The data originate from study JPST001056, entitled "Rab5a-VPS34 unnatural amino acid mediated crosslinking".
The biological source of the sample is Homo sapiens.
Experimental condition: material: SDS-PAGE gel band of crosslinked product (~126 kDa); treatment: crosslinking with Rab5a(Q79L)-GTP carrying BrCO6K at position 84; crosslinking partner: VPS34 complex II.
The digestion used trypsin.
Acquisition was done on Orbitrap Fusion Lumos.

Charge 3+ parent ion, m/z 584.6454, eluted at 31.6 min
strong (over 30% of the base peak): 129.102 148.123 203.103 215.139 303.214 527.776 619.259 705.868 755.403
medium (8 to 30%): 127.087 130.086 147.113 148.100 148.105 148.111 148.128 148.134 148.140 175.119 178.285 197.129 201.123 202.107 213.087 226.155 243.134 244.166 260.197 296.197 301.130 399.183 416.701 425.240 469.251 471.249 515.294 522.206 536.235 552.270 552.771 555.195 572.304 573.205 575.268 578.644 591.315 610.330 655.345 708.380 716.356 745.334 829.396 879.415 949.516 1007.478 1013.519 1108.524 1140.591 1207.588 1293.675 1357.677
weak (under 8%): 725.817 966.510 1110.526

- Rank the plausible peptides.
  ELVTQMIHREPDKR
Probability: 99%

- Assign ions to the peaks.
  175.119 → y1
215.139 → a2
243.134 → b2
303.214 → y2
425.240 → b4-H2O
469.251 → y7(2+)
515.294 → y4
578.644 → precursor-H2O(3+)
591.315 → y9(2+)
655.345 → y10(2+)
705.868 → y11(2+)
716.356 → b12-H2O(2+)
755.403 → y12(2+)

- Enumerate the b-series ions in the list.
  b2.